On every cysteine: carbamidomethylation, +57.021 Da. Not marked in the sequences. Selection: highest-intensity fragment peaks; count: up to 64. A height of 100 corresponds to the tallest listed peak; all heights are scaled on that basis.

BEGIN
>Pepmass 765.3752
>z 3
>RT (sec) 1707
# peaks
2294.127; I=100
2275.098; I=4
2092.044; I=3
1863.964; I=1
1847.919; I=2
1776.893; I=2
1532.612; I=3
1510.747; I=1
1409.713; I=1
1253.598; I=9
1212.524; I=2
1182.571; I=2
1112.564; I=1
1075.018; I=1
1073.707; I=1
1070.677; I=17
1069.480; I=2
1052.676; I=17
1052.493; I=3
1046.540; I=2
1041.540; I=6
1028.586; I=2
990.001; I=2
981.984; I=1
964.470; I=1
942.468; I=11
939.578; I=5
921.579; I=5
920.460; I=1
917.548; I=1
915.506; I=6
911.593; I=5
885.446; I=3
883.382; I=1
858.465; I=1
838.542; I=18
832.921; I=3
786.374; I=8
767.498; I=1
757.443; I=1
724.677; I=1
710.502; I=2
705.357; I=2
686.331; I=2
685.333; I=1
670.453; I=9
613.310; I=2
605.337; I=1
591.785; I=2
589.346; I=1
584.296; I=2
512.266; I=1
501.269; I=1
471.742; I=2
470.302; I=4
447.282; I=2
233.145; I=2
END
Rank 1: SDLDSLDHSVLAVGVTTHN[+0.9840]GQK (likely, 80%); else SDLDSLDHSVLAVGVTTHNGQ[+0.9840]K (long shot, 5%)
Too few site-determining ions to place the modification firmly.
Explained peaks (top candidate):
ion	m/z
y6	685.333
y7	786.374
y8	885.446
y9	942.468
y9 2+	471.742
y10	1041.540
y11	1112.564
y17	1776.893
y18	1863.964
y19 2+	990.001
y20	2092.044
y20 2+	1046.540
b8	883.382
b10	1069.480
b11	1182.571
b11 2+	591.785
b12	1253.598
b14	1409.713
b14 2+	705.357
b18	1847.919
b19 2+	981.984
y10-H2O 2+	512.266
precursor	2294.127

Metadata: Organism: Phytophthora nicotianae. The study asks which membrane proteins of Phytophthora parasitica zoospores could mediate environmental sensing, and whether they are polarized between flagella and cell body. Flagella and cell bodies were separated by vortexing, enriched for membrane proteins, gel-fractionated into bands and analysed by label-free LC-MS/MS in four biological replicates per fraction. Conditions of this sample: material: zoospore flagella membrane fraction; time: zoospore stage; medium: V8 liquid medium, then 2% water agar for 7 days, zoospores released in water; extract: membrane-enriched (Mem-PER), SDS-PAGE gel band in-gel tryptic digest. Proteolytic enzyme: trypsin. Mass spectrometer: timsTOF Pro.